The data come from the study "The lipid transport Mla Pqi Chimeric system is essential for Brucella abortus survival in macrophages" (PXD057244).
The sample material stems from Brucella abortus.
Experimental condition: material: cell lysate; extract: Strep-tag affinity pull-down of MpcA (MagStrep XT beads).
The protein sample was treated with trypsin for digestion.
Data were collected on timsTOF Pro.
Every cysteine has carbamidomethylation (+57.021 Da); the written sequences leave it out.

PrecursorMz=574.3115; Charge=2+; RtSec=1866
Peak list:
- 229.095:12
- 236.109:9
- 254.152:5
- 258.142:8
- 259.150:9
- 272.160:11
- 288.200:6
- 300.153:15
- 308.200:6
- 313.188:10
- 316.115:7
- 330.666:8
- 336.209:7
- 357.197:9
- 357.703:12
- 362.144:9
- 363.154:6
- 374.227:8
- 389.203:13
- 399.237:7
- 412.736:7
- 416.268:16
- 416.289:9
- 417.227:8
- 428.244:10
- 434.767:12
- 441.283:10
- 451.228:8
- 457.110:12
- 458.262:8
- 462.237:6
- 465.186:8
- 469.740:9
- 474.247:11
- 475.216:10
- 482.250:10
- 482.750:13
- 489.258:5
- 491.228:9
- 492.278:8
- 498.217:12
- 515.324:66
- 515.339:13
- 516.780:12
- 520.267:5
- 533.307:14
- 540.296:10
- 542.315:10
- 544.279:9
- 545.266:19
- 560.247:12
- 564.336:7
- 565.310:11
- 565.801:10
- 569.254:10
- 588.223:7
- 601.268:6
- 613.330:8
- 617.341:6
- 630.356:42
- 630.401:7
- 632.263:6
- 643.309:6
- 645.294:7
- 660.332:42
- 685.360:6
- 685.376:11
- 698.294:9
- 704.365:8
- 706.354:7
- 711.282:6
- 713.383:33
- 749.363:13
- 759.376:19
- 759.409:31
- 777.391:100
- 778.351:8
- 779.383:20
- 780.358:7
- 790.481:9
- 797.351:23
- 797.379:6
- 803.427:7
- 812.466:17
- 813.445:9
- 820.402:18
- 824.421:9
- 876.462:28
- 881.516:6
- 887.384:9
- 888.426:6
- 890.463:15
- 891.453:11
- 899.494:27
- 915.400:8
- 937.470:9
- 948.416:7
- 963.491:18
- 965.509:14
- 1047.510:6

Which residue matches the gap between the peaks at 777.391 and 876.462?
The distance between the peaks is 99.071, which fits the residue mass of valine (V), 99.068.

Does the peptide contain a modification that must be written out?
Yes. Modification(s): oxidation on M5.

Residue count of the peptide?
Peptide length = 10 residues.

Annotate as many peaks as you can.
mz,ion
288.200,y2 +LR
630.356,y5 +DVQ
777.391,y6 +M[Oxidation]
389.203,y6^2
876.462,y7 +V
963.491,y8 +S
482.250,y8^2
272.160,b3 +ALS
399.237,y3-17
613.330,y5-17
759.376,y6-18
357.197,y6-64^2
812.466,y7-64
899.494,y8-64
254.152,b3-18
565.310,precursor-18^2
565.801,precursor-17^2

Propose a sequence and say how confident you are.
ALSVM[Oxidation]DVQLR 0.99

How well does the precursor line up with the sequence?
The m/z calculates to 574.3106, so the error is +1.5 ppm.

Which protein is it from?
Glutathione S-transferase family protein (BruAb1_1487, Q57C19), residues 137 to 146.